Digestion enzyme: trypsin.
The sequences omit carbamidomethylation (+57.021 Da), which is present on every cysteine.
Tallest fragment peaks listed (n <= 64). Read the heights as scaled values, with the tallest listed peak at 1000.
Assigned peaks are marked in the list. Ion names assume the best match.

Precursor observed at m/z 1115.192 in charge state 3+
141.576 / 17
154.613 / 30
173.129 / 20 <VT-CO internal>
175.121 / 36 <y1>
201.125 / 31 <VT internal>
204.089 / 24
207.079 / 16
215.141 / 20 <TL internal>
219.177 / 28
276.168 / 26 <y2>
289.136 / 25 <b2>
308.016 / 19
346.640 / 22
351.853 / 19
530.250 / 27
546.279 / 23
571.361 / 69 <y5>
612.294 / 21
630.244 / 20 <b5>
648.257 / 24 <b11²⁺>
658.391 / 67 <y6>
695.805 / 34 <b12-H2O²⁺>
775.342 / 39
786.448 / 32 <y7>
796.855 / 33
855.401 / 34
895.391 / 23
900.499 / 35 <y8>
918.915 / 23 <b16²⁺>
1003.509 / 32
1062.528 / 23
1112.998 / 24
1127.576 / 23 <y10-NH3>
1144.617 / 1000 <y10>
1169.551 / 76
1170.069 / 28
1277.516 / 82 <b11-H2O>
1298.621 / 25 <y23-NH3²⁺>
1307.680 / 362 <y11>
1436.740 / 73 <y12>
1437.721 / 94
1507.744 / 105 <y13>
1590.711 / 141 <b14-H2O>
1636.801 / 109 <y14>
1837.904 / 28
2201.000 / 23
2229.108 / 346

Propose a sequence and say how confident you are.
1. CKPEDTACMTTLVTVEAEYPFNQSPVVTR (confident)

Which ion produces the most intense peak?
The peak at m/z 1144.617 belongs to y10, i.e. the last 10 residues (PFNQSPVVTR), charge 1+.

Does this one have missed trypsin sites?
The peptide contains none.

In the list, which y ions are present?
y1, y2, y5, y6, y7, y8, y10, y11, y12, y13 and y14.

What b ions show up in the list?
b2, b5, b11 and b16.